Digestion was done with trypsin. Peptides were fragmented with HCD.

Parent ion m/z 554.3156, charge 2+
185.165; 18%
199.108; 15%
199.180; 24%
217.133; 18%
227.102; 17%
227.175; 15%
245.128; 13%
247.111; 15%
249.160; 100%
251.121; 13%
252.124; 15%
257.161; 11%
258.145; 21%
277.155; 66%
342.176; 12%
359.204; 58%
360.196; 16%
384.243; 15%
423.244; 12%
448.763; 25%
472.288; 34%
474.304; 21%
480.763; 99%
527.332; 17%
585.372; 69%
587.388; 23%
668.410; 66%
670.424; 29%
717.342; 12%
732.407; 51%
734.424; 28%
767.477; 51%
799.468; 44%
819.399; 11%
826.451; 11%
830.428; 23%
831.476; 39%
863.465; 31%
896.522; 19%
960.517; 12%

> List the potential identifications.
  YLVM(+15.99)IIPSR (very high)

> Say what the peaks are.
y_3 = 359.204, y_4 = 472.288, y_5 = 585.372, y_6 = 732.407, y_7 = 831.476, b_2 = 277.155, y_3-NH3 = 342.176, y_6-CH4SO = 668.410, y_7-CH4SO = 767.477, a_2 = 249.160, LVM(+15.99) internal = 360.196
Probably mixed in: FPEM(+15.99)ISVLR/2 at m/z 554.30, with b_2 = 245.128, y_4 = 474.304, y_5 = 587.388, y_6 = 734.424, y_7 = 863.465, y_8 = 960.517